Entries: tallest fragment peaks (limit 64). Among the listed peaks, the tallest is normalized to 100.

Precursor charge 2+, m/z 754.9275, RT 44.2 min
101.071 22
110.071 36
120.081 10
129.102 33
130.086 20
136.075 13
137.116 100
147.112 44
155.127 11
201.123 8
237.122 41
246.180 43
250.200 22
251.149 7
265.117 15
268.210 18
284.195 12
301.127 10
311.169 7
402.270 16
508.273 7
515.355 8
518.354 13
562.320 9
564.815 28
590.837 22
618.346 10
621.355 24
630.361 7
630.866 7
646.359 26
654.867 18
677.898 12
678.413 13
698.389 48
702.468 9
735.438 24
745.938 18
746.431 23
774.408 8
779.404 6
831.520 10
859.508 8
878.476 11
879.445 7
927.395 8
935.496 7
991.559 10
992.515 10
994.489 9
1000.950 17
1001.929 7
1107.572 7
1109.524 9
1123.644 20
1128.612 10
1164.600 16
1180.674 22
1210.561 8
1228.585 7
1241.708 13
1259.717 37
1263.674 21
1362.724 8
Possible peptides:
- ISQGPYKGYIGVVK: 0.99
Molecular formula: C71H113N17O19
Calculated monoisotopic mass: 1507.8399 Da
Bonds covered: 11 of 13
From protein: Transcription elongation factor SPT5 (SUPT5H, O00267)
Protein positions: 712-725
Protein's organism: Homo sapiens
Neutral mass: 1507.840 Da
Residues the ladder does not order: P5-K7
Ion assignments: 101.071: immonium Q; 129.102: y1-H2O; 130.086: y1-NH3; 136.075: immonium Y; 147.112: y1; 201.123: b2; 246.180: y2; 311.169: b3-H2O; 402.270: y4; 515.355: y5; 562.320: y10^2+; 590.837: y11^2+; 646.359: y12-NH3^2+; 654.867: y12^2+; 678.413: y6; 698.389: y13^2+; 735.438: y7; 774.408: b7; 994.489: b9; 1107.572: b10; 1123.644: y10; 1164.600: b11; 1180.674: y11; 1263.674: b12; 1362.724: b13

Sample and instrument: The sample derives from Homo sapiens. Experimental condition: extract: whole proteome; method: triplex SILAC (light/medium/heavy), basic reversed-phase fractionation, Q Exactive; silac mix: light lenalidomide 1 uM, medium lenalidomide 10 uM, heavy DMSO; fraction: 11. The digesting enzyme was trypsin. Precursor fragmentation: HCD.